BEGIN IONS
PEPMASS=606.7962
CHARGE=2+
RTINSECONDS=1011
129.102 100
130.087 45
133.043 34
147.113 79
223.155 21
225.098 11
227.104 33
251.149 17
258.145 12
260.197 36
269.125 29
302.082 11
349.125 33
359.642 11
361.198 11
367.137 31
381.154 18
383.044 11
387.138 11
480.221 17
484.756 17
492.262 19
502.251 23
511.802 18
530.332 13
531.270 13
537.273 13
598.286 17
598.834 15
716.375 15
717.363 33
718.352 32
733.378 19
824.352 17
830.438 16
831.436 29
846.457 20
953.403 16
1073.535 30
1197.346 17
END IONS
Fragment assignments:
129.102,y1-H2O
147.113,y1
130.087,y1-NH3
260.197,y2
349.125,b3-H2O
367.137,b3
846.457,y7
492.262,y8(2+)
733.378,y6
824.352,b7
598.286,p-NH3(2+)
480.221,b4
953.403,b8
Peptide candidates:
- NDHIQTDEIK, 99%
Modified residues: none
Chemical formula: C50H81N15O20
Mass error: -0.3 ppm
Backbone bonds with an ion: 6 of 9
Measured neutral mass: 1211.578 Da
Order not shown by the fragments: N1-D2, Q5-D7

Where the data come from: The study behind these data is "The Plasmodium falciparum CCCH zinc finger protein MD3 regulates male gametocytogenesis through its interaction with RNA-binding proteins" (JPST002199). The sample: organism: Plasmodium falciparum. Proteins were digested with trypsin. Peptides were fragmented with HCD.